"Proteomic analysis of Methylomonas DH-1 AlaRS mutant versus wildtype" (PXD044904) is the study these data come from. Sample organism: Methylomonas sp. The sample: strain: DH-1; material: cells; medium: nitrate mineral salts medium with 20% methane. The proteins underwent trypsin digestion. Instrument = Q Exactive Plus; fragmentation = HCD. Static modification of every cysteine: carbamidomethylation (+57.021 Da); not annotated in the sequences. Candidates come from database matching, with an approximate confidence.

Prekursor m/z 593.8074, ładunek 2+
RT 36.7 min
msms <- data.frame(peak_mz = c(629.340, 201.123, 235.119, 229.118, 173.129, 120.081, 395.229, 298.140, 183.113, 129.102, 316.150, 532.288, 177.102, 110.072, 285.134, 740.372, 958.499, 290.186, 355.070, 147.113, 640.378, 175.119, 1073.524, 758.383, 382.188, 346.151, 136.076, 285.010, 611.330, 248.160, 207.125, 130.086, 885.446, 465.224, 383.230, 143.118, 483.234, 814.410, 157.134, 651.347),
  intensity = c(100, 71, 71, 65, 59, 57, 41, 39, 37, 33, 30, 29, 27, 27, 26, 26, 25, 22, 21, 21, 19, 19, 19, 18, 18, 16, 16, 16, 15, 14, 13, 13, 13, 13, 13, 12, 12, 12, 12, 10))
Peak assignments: 147.113: y1 +K | 248.160: y2 +T | 395.229: y3 +F | 532.288: y4 +H | 629.340: y5 +P | 758.383: y6 +E | 958.499: y8 +SI | 1073.524: y9 +D | 229.118: b2 +LD | 316.150: b3 +S | 129.102: y1-18 | 130.086: y1-17 | 611.330: y5-18 | 740.372: y6-18 | 298.140: b3-18 | 201.123: a2 | 207.125: PH-28 internal | 235.119: PH internal | 285.134: HF internal | 382.188: PHF internal | 483.234: PHFT internal | 110.072: imm H | 120.081: imm F
Assignment: LDSIEPHFTK
Probability correct: 99%
Modifications: none
Monoisotopic mass: 1185.6030 Da
Mass error: -2.3 ppm
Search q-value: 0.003